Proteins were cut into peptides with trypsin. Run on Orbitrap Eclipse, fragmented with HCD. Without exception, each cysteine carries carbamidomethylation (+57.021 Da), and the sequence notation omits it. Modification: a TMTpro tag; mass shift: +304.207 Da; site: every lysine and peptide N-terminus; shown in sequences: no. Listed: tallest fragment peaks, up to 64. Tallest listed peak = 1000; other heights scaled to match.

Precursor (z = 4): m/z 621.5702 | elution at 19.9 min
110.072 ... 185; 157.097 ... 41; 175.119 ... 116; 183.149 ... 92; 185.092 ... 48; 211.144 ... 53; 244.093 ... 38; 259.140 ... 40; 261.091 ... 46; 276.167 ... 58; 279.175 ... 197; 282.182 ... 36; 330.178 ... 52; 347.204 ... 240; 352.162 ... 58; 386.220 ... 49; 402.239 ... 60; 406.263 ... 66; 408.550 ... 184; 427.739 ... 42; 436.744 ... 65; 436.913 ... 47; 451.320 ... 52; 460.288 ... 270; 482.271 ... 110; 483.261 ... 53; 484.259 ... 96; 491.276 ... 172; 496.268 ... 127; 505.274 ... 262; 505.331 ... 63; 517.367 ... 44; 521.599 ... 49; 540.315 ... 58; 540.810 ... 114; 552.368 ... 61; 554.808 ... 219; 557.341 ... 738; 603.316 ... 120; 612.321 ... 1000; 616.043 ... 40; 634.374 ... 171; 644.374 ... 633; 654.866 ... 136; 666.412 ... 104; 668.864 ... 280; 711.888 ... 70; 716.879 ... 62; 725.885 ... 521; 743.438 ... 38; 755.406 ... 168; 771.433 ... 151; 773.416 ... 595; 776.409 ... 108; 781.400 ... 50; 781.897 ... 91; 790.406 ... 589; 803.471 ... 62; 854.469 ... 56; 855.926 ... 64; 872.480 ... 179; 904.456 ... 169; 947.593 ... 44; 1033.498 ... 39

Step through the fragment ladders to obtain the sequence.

The precursor m/z of 621.5702 at charge 4+ translates to a neutral mass of 2482.252 Da.

With water plus a proton (19.018) as the starting point, the y ladder from the C-terminus reads:
y1 175.119: +156.101 = R
y2 276.167: +101.048 = T
y3 347.204: +71.037 = A
y4 460.288: +113.084 = L/I
y5 557.341: +97.053 = P
y6 644.374: +87.033 = S
y7 773.416: +129.042 = E
y8 904.456: +131.040 = M
y9 1033.498: +129.042 = E
Delta (MH+ - last y): 1449.76 = an open gap

b ions, from the N-terminus, starting at a proton (1.007):
b1 406.263: +405.256 = T with the terminal +304.21
b2 505.331: +99.068 = V
b3 634.374: +129.043 = E
b4 771.433: +137.059 = H
b5 872.480: +101.047 = T

Across the two ladders, b 872.480 to the complement of y 1033.498: 578.29 = an open gap

From these steps alone: TVEHT{578.29}EMESPLATR. Leu and Ile weigh the same, so both are written L.

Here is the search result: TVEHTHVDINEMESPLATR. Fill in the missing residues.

- HVDIN: calculated 578.281, observed 578.29
Calculated mass 2482.245 Da; observed 2482.252 Da.

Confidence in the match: very high, 99%
Peak assignments: 110.072 -> immonium H, 157.097 -> SP-CO internal, 175.119 -> y1, 183.149 -> PL-CO internal, 185.092 -> SP internal, 211.144 -> PL internal, 244.093 -> NE internal, 259.140 -> y2-NH3, 261.091 -> EM internal, 276.167 -> y2, 279.175 -> y5++, 282.182 -> PLA internal, 330.178 -> y3-NH3, 347.204 -> y3, 352.162 -> HVD internal, 386.220 -> b4++, 406.263 -> b1, 408.550 -> b8+++, 427.739 -> b5-H2O++, 436.744 -> b5++, 460.288 -> y4, 484.259 -> b10+++, 496.268 -> b6-H2O++, 505.274 -> b6++, 505.331 -> b2, 540.315 -> y5-NH3, 554.808 -> b7++, 557.341 -> y5, 603.316 -> b8-H2O++, 612.321 -> b8++, 634.374 -> b3, 644.374 -> y6, 668.864 -> b9++, 716.879 -> b10-H2O++, 725.885 -> b10++, 743.438 -> a4, 755.406 -> y7-H2O, 771.433 -> b4, 773.416 -> y7, 781.400 -> b11-H2O++, 781.897 -> b11-NH3++, 790.406 -> b11++, 854.469 -> b5-H2O, 855.926 -> b12++, 872.480 -> b5, 904.456 -> y8, 1033.498 -> y9